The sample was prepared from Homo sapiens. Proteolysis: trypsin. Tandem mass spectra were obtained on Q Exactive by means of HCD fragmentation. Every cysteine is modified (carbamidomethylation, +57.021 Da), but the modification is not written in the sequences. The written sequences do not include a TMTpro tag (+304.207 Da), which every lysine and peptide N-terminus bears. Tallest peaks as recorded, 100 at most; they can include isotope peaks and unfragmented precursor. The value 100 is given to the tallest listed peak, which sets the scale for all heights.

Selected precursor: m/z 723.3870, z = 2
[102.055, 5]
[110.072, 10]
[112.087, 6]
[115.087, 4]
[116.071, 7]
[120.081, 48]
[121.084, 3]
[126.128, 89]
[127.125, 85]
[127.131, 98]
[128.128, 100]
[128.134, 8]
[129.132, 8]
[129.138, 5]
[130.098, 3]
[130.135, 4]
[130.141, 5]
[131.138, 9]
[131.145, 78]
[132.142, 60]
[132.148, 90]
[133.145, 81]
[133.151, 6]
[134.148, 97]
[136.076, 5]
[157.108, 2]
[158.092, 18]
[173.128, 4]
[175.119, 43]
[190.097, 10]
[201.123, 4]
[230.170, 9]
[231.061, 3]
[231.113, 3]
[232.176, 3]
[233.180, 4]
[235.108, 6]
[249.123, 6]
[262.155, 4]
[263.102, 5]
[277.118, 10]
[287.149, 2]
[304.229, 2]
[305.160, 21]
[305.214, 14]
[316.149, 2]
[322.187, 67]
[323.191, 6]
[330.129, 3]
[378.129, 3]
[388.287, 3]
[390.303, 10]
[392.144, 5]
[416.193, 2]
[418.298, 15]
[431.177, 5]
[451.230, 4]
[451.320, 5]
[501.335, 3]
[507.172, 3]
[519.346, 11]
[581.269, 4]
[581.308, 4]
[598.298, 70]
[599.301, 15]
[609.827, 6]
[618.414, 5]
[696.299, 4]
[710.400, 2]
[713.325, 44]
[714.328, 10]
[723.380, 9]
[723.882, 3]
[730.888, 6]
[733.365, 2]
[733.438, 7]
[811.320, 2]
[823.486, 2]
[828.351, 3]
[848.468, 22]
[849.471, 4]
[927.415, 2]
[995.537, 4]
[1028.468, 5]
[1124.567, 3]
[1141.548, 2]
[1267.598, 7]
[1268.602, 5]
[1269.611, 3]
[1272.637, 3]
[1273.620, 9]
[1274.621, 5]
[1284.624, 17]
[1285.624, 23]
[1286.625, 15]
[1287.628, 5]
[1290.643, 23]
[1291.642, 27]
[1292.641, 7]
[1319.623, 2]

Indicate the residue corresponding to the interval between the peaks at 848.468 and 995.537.
They sit 147.069 apart, and that matches phenylalanine (F) (residue mass 147.068).

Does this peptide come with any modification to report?
No, none to report.

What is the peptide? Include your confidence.
LTVDDFEFR 90%

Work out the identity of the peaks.
y1 at 175.119; y2 at 322.187; y3 at 451.230; y4 at 598.298; y5 at 713.325; y6 at 828.351; y7 at 927.415; y8 at 1028.468; b1 at 418.298; b2 at 519.346; b3 at 618.414; b4 at 733.438; b5 at 848.468; b6 at 995.537; y1-H2O at 157.108; y1-NH3 at 158.092; y2-NH3 at 305.160; y4-NH3 at 581.269; y5-NH3 at 696.299; y6-NH3 at 811.320; b2-H2O at 501.335; a1 at 390.303; precursor++ at 723.380; internal TV-CO at 173.128; internal TV at 201.123; internal DD at 231.061; internal DF-CO at 235.108; internal FE-CO at 249.123; internal DF at 263.102; internal FE at 277.118; internal TVD at 316.149; internal VDD at 330.129; internal DDF at 378.129; internal DFE at 392.144; internal TVDD at 431.177; internal DDFE at 507.172; Imm-E at 102.055; Imm-R-NH3 at 112.087; Imm-F at 120.081; intact tag at 305.214; tag reporter at 126.128; tag reporter at 127.125; tag reporter at 127.131; tag reporter at 128.128; tag reporter at 128.134; tag reporter at 129.132; tag reporter at 129.138; tag reporter at 130.135; tag reporter at 130.141; tag reporter at 131.138; tag reporter at 131.145; tag reporter at 132.142; tag reporter at 132.148; tag reporter at 133.145; tag reporter at 133.151; tag reporter at 134.148; Imm-F M+1 at 121.084; y2 M+1 at 323.191; y4 M+1 at 599.301; y5 M+1 at 714.328; precursor++ M+1 at 723.882; b5 M+1 at 849.471

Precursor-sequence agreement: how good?
The computed m/z is 723.3834; the error is therefore +5.0 ppm.

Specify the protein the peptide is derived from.
Importin-11 (IPO11, Q9UI26), residues 541 to 549.

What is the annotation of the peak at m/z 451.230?
m/z 451.230 is due to y3, that is, the last 3 residues (EFR), charge 1+.